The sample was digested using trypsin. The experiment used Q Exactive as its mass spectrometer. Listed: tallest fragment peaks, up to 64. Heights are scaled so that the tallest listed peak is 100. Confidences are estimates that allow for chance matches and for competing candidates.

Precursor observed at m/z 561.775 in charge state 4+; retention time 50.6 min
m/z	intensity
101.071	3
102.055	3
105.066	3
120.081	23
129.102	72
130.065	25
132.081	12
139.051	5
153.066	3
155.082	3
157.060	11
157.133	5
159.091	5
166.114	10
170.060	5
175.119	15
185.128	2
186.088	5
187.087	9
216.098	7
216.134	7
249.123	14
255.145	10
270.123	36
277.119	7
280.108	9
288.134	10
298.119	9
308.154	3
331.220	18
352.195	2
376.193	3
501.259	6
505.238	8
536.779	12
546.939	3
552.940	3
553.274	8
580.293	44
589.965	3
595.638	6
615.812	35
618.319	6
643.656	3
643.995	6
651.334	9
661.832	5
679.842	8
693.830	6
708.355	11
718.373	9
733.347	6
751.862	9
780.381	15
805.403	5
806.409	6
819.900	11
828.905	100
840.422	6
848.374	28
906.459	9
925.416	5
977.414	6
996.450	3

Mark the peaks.
* 101.071 = imm(Q)
* 102.055 = a_1
* 155.082 = PG internal
* 157.133 = AI-CO internal
* 159.091 = imm(W)
* 166.114 = y_2 2+
* 175.119 = y_1
* 185.128 = AI internal
* 186.088 = GGA internal
* 216.134 = SK internal
* 288.134 = a_2
* 298.119 = b_2-H2O
* 331.220 = y_2
* 501.259 = y_8 2+
* 536.779 = y_9 2+
* 552.940 = y_17 3+
* 580.293 = y_10 2+
* 595.638 = y_18 3+
* 615.812 = y_11 2+
* 643.656 = y_20 3+
* 643.995 = y_20 3+ 13C
* 651.334 = y_12 2+
* 679.842 = y_13 2+
* 708.355 = y_14 2+
* 751.862 = y_15 2+
* 780.381 = y_16 2+
* 819.900 = y_17-H2O 2+
* 828.905 = y_17 2+
* 925.416 = b_10-H2O
* 996.450 = b_11-H2O

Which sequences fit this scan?
1. EWGSKPGSGGAASAQNEAIDRR (prob. 99%)